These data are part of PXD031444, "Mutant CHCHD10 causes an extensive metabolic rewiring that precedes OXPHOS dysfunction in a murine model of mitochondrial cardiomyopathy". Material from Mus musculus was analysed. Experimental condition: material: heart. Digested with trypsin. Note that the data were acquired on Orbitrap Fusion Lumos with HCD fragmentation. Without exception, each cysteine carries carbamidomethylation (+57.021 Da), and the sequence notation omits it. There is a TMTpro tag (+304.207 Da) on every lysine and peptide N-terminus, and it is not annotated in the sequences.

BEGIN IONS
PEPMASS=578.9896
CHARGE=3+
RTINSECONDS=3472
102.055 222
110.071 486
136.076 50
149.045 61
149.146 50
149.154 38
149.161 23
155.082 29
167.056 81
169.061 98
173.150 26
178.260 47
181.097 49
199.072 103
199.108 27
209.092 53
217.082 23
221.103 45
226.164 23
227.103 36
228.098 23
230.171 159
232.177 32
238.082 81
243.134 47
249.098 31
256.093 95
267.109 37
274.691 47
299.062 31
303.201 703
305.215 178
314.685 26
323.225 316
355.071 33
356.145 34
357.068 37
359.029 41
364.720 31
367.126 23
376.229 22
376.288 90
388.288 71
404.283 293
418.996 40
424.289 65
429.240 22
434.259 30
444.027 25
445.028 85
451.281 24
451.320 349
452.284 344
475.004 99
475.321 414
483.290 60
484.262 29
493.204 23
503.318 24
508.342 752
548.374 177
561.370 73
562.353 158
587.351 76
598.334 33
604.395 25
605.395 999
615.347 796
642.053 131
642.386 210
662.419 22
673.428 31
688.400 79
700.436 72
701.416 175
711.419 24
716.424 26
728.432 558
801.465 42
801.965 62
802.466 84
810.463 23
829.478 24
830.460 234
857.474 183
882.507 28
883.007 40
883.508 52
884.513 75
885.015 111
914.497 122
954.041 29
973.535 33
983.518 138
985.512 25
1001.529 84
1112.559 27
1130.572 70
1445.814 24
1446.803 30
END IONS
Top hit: FYIEGSEPGK
How sure: firm
Molecular formula: C68[13C]14H125N13[15N]4O23 | Theoretical neutral mass: 1733.9485 Da | Explained intensity: 53% | Cleavages seen: 9 of 9 | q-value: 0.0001 | From protein: Mitochondrial import inner membrane translocase subunit Tim21 (Timm21, Q8CCM6) | Protein positions: 193-202 | Observed mass: 1733.947 Da | Order not fixed by the main ion series: none
Identified fragments: 451.32: y1, 226.16: y1++, 508.34: y2, 605.40: y3, 303.20: y3++, 452.28: b1, 615.35: b2, 728.43: b3, 857.47: b4, 914.50: b5, 1001.53: b6, 1130.57: b7, 716.42: y4-H2O, 983.52: b6-H2O, 1112.56: b7-H2O, 424.29: a1, 587.35: a2, 700.44: a3, 829.48: a4, 973.54: a6, 155.08: int PG, 199.07: int SE-H2O, 199.11: int EP-CO, 209.09: int EP-H2O, 217.08: int SE, 227.10: int EP, 243.13: int IE, 102.06: immonium E, 136.08: immonium Y, 305.22: whole tag